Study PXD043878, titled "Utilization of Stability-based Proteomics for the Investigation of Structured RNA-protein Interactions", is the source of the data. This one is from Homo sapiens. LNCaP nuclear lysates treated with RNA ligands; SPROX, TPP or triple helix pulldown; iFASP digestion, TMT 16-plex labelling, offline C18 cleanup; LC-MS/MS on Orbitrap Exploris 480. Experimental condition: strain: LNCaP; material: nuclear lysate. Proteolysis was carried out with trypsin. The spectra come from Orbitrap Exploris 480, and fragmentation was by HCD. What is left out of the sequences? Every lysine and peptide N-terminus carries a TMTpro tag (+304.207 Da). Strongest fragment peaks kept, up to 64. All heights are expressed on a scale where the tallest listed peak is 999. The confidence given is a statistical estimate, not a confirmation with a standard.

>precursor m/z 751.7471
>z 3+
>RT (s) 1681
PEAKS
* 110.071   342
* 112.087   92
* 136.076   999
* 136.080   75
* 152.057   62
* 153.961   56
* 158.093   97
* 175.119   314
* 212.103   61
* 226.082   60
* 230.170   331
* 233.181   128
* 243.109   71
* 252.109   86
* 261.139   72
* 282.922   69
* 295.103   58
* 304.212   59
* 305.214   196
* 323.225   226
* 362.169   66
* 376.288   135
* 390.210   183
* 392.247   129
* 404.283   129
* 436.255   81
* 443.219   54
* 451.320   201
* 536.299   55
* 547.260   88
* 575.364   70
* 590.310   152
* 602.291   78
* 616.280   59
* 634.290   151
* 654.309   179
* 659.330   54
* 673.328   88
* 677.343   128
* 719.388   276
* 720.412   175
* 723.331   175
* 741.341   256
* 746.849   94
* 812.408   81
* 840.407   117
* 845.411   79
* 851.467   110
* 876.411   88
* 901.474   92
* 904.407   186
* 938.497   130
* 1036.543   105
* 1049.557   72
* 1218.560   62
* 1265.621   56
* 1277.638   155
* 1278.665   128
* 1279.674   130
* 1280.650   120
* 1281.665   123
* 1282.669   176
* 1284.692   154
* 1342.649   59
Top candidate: QGKINQMATAPDSQR
Reliability: highly likely, 90%
Formula: C82[13C]14H163N25[15N]4O30S | Theoretical neutral mass: 2252.2192 Da | Bonds covered: 7 of 14 | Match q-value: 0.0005 | From protein: Structural maintenance of chromosomes protein 3 (SMC3, Q9UQE7) | Observed mass: 2252.219 Da
Peak identities: y(1) = 175.119, y(3) = 390.210, y(5) = 602.291, y(6) = 673.328, y(8) = 845.411, y(11) = 1218.560, b(5) 2+ = 575.364, y(1)-NH3 = 158.093, immonium R-NH3 = 112.087, tag ion = 305.214